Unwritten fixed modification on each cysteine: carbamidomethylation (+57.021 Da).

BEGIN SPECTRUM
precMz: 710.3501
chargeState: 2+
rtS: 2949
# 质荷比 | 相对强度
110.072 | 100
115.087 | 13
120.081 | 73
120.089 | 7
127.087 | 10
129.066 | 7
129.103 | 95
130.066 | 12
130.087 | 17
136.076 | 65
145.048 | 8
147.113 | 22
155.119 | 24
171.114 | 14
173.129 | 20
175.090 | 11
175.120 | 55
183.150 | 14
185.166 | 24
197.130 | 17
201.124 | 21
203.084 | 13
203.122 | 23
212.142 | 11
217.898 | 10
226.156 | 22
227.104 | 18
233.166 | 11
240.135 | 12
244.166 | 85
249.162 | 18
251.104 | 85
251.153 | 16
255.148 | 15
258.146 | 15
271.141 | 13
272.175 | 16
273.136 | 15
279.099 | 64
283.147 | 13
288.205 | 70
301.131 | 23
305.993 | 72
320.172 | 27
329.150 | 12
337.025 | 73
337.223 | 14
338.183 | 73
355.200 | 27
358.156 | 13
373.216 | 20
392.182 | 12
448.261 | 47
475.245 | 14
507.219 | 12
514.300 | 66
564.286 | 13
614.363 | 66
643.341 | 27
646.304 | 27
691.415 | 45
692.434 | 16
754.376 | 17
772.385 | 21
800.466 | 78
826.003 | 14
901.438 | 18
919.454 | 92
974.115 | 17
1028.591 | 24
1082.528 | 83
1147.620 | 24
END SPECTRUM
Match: SLHYFEEPELR, 0.99
Elemental formula: C65H94N16O20
Theoretical neutral mass: 1418.6830 Da
Error: +1.8 ppm
Matched intensity: 37%
Protein: Cleavage and polyadenylation specificity factor subunit 1 (CPSF1, Q10570)
Position in protein: 119-129
Taxon: Homo sapiens
Neutral mass: 1418.686 Da
Residues the ladder does not order: S1-L2, P8-E9
Peak annotations: 175.12 is y1 | 288.21 is y2 | 514.30 is y4 | 643.34 is y5 | 772.39 is y6 | 919.45 is y7 | 1082.53 is y8 | 201.12 is b2 | 338.18 is b3 | 754.38 is y6-H2O | 901.44 is y7-H2O | 320.17 is b3-H2O | 173.13 is a2 | 110.07 is imm H | 120.08 is imm F | 136.08 is imm Y

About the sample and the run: The sample originates from Homo sapiens. For these spectra the fragmentation method was HCD.